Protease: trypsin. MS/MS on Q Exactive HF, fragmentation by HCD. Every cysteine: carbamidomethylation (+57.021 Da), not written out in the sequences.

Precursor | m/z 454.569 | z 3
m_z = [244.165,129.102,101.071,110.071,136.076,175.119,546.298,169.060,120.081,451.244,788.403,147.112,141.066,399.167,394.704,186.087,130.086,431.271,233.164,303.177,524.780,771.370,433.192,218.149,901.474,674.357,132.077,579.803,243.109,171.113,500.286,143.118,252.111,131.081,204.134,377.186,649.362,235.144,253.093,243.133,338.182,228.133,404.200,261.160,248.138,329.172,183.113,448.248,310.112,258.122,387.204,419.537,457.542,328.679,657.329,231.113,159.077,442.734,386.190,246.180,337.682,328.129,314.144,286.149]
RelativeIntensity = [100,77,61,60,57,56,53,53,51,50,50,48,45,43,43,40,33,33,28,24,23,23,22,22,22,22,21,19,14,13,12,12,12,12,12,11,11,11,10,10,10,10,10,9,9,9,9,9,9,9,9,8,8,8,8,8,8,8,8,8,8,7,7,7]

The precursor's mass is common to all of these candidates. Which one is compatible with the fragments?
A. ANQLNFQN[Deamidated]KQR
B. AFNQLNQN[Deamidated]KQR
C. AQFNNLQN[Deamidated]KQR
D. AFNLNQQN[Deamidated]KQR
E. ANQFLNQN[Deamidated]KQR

E. Ion matches (b and y): 9 for A, 10 for B, 8 for C, 6 for D and 12 for E.

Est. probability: 0.99
Annotation: 101.071 = immonium Q | 175.119 = y1 | 546.298 = y4 | 169.060 = b2-NH3 | 120.081 = immonium F | 451.244 = y7²⁺ | 788.403 = y6 | 394.704 = y6²⁺ | 186.087 = b2 | 431.271 = y3 | 303.177 = y2 | 524.780 = y8²⁺ | 771.370 = y6-NH3 | 674.357 = y5 | 329.172 = y5-NH3²⁺ | 657.329 = y5-NH3 | 442.734 = y7-NH3²⁺ | 386.190 = y6-NH3²⁺ | 337.682 = y5²⁺ | 314.144 = b3 | 286.149 = a3